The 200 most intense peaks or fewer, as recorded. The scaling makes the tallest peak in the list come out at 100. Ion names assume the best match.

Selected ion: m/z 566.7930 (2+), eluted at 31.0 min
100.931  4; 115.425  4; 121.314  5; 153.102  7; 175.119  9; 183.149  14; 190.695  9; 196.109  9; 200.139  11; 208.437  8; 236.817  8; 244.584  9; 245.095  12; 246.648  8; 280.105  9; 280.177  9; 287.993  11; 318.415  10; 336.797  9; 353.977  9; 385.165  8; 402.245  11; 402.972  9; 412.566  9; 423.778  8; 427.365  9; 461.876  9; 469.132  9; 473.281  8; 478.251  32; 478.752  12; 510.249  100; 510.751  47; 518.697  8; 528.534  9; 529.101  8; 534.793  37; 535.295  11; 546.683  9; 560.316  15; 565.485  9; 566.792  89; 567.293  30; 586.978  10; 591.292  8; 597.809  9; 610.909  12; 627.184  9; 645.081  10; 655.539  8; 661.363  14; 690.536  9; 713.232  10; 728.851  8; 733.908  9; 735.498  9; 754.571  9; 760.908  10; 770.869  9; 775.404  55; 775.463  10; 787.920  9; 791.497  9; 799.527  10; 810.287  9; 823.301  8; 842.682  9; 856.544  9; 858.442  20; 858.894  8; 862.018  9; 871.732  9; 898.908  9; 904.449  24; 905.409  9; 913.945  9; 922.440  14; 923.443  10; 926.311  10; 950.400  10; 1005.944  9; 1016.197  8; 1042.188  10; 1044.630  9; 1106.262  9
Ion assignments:
175.119: y1
183.149: a2
402.245: y4
473.281: y5
478.251: y10-CH4SO++
478.752: y10-CH4SO++ 13C
510.249: y10++
510.751: y10++ 13C
534.793: precursor-CH4SO++
535.295: precursor-CH4SO++ 13C
560.316: y6
566.792: precursor++
567.293: precursor++ 13C
661.363: y7
775.404: y8
858.442: y9-CH4SO
905.409: y9-NH3
922.440: y9
923.443: y9 13C
Peptide: LPM[+15.9949]NTSAGAVR
Chance of being right: 0.99
Modifications: oxidation on M3; Elemental formula: C46H81N15O16S; Theoretical neutral mass: 1131.5706 Da; Precursor error: +0.7 ppm; Bonds covered: 8 of 10; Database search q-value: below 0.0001; Protein's organism: Chlamydomonas reinhardtii; Precursor neutral mass: 1131.571 Da

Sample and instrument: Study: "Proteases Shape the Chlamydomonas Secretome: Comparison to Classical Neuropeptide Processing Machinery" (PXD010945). This sample is of Chlamydomonas reinhardtii origin. Conditions of this sample: material: soluble secretome of mating gametes; extract: SDS-PAGE gel slice, tryptic digest. Digestion enzyme: trypsin. Recorded on Orbitrap Fusion.